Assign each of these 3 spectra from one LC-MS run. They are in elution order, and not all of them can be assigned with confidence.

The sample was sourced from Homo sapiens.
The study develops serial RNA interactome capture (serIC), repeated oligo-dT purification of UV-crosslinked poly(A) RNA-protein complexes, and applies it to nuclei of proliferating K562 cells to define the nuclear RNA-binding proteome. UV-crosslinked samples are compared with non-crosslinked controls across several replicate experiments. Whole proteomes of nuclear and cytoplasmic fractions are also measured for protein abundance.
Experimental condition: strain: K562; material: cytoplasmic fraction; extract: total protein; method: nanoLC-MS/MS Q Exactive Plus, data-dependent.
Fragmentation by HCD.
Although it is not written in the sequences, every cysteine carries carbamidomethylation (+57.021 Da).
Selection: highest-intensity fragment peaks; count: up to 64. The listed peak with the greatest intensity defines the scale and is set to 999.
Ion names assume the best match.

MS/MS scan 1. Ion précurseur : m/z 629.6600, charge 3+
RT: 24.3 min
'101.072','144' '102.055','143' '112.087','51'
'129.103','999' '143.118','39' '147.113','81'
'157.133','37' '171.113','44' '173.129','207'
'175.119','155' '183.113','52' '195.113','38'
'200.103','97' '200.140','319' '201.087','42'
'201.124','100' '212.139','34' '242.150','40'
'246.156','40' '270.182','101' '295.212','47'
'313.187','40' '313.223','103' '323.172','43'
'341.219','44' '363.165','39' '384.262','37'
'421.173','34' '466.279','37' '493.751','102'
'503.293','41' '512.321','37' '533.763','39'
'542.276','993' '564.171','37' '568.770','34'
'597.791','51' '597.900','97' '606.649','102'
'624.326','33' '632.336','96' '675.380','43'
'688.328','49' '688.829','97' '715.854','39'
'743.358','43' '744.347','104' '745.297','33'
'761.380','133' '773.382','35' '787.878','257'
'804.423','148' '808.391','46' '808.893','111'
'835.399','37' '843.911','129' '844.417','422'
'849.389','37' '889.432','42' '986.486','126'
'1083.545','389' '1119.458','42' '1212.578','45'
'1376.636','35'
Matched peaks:
503.293: y4
632.336: y5
761.380: y6
889.432: y7
986.486: y8
493.751: y8++
1083.545: y9
542.276: y9++
1212.578: y10
688.328: y11++
787.878: y13++
844.417: y14++
200.140: b2
313.223: b3
384.262: b4
512.321: b5
675.380: b6
804.423: b7
201.087: y2-H2O
743.358: y6-H2O
744.347: y6-NH3
533.763: y9-NH3++
597.791: y10-H2O++
835.399: y14-H2O++
183.113: b2-NH3
295.212: b3-H2O
195.113: int(PP)
200.103: int(AQ)
313.187: int(LAQ)
323.172: int(PPQ)
363.165: int(AQY)
421.173: int(QYE)
101.072: imm. Q
102.055: imm. E
112.087: imm. R-NH3
Best hit: AKLAQYEPPQEEKRAE 99%
Modified residues: none

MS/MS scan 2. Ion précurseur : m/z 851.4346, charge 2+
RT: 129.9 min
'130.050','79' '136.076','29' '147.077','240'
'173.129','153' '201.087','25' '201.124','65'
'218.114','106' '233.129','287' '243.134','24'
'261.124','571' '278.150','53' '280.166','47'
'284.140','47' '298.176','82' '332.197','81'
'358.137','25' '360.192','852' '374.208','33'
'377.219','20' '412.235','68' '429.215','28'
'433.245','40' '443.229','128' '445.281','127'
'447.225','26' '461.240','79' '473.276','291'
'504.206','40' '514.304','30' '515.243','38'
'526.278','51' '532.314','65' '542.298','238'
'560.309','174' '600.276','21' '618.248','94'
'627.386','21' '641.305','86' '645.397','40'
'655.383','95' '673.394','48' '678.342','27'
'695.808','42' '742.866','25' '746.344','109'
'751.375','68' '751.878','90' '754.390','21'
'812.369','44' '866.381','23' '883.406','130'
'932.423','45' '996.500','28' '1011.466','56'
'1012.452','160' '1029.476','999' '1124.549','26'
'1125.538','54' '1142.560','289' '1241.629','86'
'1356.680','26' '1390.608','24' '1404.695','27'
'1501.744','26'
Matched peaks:
147.077: y1
218.114: y2
504.206: y5
618.248: y6
746.344: y7
932.423: y8
1029.476: y9
515.243: y9++
1142.560: y10
1241.629: y11
1404.695: y12
1501.744: y13
751.375: y13++
201.124: b2
298.176: b3
461.240: b4
560.309: b5
673.394: b6
130.050: y1-NH3
201.087: y2-NH3
1012.452: y9-NH3
1125.538: y10-NH3
280.166: b3-H2O
443.229: b4-H2O
542.298: b5-H2O
655.383: b6-H2O
173.129: a2
433.245: a4
532.314: a5
645.397: a6
233.129: int(PY-CO)
261.124: int(PY)
284.140: int(PW)
358.137: int(N[Deamidated]GNA)
360.192: int(PYV)
374.208: int(LPY)
412.235: int(PWK)
473.276: int(LPYV)
526.278: int(PWKN)
641.305: int(PWKNN[Deamidated])
136.076: imm. Y
751.878: y13++ M+1
Best hit: SLPYVLPWKNN[Deamidated]GNAQ 80% or SLPYVLPWKNNGN[Deamidated]AQ 15%
These differ only in where the modification sits.

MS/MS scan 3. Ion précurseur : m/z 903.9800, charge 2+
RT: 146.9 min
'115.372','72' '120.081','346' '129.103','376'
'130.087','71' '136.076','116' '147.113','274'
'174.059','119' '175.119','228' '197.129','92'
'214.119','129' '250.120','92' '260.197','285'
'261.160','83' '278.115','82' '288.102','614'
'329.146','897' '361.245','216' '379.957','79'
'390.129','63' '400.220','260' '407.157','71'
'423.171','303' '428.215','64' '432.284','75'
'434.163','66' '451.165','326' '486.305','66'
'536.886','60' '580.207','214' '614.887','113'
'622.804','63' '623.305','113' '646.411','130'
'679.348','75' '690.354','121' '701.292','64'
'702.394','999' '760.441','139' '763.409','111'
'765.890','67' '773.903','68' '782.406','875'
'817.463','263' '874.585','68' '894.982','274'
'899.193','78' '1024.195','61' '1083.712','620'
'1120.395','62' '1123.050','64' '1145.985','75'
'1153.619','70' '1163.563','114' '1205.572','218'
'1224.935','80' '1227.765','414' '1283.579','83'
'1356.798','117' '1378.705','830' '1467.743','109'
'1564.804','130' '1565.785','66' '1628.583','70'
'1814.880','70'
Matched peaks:
147.113: y1
260.197: y2
361.245: y3
432.284: y4
646.411: y6
1083.712: y10
1227.765: y12
760.441: y14++
817.463: y15++
174.059: b1
288.102: b2
451.165: b3
580.207: b4
129.103: y1-H2O
130.087: y1-NH3
622.804: b11-H2O++
679.348: b12-H2O++
423.171: a3
894.982: prec-H2O++
407.157: int(NYE)
136.076: imm. Y
Best hit: [Acetyl]-MNYEGSPIKVTLATLK 90%
Modified residues: acetylation on the N-terminus